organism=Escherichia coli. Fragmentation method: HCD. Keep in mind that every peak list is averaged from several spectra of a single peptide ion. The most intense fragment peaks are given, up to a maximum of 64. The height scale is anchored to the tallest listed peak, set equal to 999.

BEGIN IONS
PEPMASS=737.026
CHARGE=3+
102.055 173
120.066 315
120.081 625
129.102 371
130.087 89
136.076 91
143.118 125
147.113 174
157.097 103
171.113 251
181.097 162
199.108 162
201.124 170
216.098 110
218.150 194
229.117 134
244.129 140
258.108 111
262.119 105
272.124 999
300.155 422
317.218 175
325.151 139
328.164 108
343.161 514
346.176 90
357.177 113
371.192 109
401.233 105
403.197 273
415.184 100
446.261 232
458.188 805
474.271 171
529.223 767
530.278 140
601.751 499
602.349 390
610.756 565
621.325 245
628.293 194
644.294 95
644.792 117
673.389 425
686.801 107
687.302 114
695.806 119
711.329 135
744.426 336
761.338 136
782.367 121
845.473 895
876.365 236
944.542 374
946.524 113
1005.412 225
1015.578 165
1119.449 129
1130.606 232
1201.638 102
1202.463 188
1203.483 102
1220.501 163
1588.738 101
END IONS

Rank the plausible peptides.
1. RMIEAC[+57.0215]DENTIGVVPTFGVT, probability 0.99

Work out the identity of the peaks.
* 102.055 = y1-H2O+
* 120.066 = y1+
* 120.081 = imm F
* 201.124 = b3++
* 328.164 = internal PTF-H2O
* 346.176 = internal PTF
* 401.233 = b3+
* 403.197 = internal PTFG
* 530.278 = b4+
* 601.751 = b10-H2O++
* 610.756 = b10++
* 621.325 = y6+
* 686.801 = b12-H2O++
* 687.302 = b12-NH3++
* 695.806 = b12++
* 761.338 = b6+
* 876.365 = b7+
* 1005.412 = b8+
* 1119.449 = b9+
* 1202.463 = b10-H2O+
* 1203.483 = b10-NH3+
* 1220.501 = b10+
* 1588.738 = b14+

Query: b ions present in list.
b3, b4, b6, b7, b8, b9, b10, b12 and b14.

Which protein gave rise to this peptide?
Glutamate decarboxylase alpha (gadA, P69908), residues 193 to 212 (shared; other genes: 1).

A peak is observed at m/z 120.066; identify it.
m/z 120.066 is labelled y1+, which refers to the last residue (T), charge 1+.

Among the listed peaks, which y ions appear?
y1 and y6.